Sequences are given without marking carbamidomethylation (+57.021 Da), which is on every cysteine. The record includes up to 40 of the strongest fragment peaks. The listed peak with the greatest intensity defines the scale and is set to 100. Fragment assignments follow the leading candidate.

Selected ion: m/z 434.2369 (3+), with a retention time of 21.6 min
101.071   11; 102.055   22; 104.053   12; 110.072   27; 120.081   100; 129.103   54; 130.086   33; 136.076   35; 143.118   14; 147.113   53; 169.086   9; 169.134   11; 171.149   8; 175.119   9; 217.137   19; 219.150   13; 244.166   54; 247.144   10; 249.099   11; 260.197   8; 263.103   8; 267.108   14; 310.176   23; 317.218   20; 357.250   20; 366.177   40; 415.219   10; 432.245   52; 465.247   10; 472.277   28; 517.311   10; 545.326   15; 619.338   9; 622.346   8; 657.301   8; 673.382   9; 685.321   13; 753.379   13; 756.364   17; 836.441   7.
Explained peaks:
102.06 → immonium E
110.07 → immonium H
129.10 → y1-H2O
130.09 → y1-NH3
136.08 → immonium Y
147.11 → y1
249.10 → int. EH-H2O
260.20 → y2
267.11 → int. EH
317.22 → y3
366.18 → b3
415.22 → y4-NH3
432.25 → y4
465.25 → b4
545.33 → y5
673.38 → y7
685.32 → b6
756.36 → b7
836.44 → y8
Leading candidate: VEHVYGALN[Deamidated]GIK (confidence 99%)
Elemental formula: C59H93N15O18; Calculated monoisotopic mass: 1299.6823 Da; Intensity explained: 53%; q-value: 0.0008; Source protein: Pyrophosphate--fructose 6-phosphate 1-phosphotransferase (pfp, B0MJ10); Taxon: Anaerostipes caccae; Observed mass: 1299.689 Da

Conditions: The study's record names Anaerostipes caccae and Pseudoramibacter alactolyticus. The sample: material: cells; time: mid-exponential phase. Digestion of the proteins employed trypsin. MS2 spectra: HCD, acquired on Q Exactive.